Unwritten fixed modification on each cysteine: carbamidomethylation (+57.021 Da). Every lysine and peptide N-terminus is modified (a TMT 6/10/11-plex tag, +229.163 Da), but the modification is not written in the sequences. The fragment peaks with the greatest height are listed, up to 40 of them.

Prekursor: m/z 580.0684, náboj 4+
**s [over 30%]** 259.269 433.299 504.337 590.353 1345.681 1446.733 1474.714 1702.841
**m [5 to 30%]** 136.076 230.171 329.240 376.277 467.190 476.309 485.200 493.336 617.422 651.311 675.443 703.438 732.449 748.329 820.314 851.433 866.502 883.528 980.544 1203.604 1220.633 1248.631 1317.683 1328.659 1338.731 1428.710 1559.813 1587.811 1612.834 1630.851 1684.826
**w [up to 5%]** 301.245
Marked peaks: 376.277 y1+ +K; 433.299 y2+ +G; 504.337 y3+ +A; 617.422 y4+ +I; 732.449 y5+ +D; 329.240 b1+ +V; 476.309 b2+ +F; 590.353 b3+ +N; 703.438 b4+ +L; 866.502 b5+ +Y; 980.544 b6+ +N; 301.245 a1+; 675.443 a4+; 136.076 immonium Y; 230.171 cleaved tag
Peptide: VFNLYNPFPEIDIAGK, carrying a sodium ion in place of a proton (+21.982 Da) at an undetermined site, fairly confident
Protein match: Spore germination lipase LipC (lipC, P42969)
Species: Bacillus subtilis
Observed mass: 2316.244 Da

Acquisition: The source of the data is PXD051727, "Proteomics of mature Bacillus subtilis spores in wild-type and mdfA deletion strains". Sample origin: Bacillus subtilis PY79. Recorded for this sample: strain: PY79; material: mature spores; extract: high pH reversed-phase peptide fraction; fraction: 7. enzyme=trypsin. Note that the instrument was Orbitrap Fusion.